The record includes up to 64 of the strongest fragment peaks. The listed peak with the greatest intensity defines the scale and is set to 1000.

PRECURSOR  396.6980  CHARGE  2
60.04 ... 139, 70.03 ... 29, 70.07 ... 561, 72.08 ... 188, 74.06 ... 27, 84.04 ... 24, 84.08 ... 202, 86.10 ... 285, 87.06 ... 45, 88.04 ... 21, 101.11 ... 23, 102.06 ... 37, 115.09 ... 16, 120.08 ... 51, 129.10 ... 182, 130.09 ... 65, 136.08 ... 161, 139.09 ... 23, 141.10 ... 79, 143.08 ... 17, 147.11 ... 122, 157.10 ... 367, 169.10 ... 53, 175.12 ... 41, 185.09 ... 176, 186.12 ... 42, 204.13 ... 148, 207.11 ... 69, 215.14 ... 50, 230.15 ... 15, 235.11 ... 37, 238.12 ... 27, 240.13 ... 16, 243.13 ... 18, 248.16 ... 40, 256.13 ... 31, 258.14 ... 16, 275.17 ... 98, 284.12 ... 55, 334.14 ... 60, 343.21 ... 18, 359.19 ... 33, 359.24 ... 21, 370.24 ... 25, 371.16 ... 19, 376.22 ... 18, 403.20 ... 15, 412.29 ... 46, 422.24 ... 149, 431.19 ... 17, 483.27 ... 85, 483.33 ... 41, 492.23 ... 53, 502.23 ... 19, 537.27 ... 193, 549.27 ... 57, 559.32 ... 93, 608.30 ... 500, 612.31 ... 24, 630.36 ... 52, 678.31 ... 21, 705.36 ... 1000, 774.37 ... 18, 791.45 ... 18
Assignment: SPADFAGK
Assignment confidence: 99%
Chemical formula: C35H53N9O12
Mass error: +0.1 ppm
Protein match: ABC uptake transporter, substrate-binding protein (NVIE_024150, A0A060HND3)
Protein positions: 151-158
Protein's organism: Nitrososphaera viennensis
Observed mass: 791.381 Da
Cleavage: one end was not made by the enzyme
Annotated peaks: 60.04 = a1 | 70.07 = immonium P | 84.08 = immonium K-NH3 | 88.04 = immonium D | 101.11 = immonium K | 120.08 = immonium F | 129.10 = y1-H2O | 130.09 = y1-NH3 | 141.10 = PA-CO internal | 147.11 = y1 | 157.10 = a2 | 169.10 = PA internal | 185.09 = b2 | 186.12 = y2-H2O | 204.13 = y2 | 238.12 = b3-H2O | 256.13 = b3 | 258.14 = y3-NH3 | 275.17 = y3 | 284.12 = PAD internal | 334.14 = ADF internal | 371.16 = b4 | 422.24 = y4 | 431.19 = PADF internal | 502.23 = PADFA internal | 537.27 = y5 | 608.30 = y6 | 705.36 = y7

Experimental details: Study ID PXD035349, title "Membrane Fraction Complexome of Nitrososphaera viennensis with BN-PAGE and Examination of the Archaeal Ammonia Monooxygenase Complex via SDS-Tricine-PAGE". The sample was sourced from Nitrososphaera viennensis EN76. Sample details: strain: EN76; material: membrane fraction; medium: freshwater medium with ammonium chloride and pyruvate; setting: continuous bioreactor culture; extract: n-dodecyl-beta-D-maltoside solubilised membrane proteins, gel bands. The peptides come from proteins digested with trypsin. Acquisition was done on Q Exactive HF. The software merged each recognised isotope cluster into one peak at charge 1.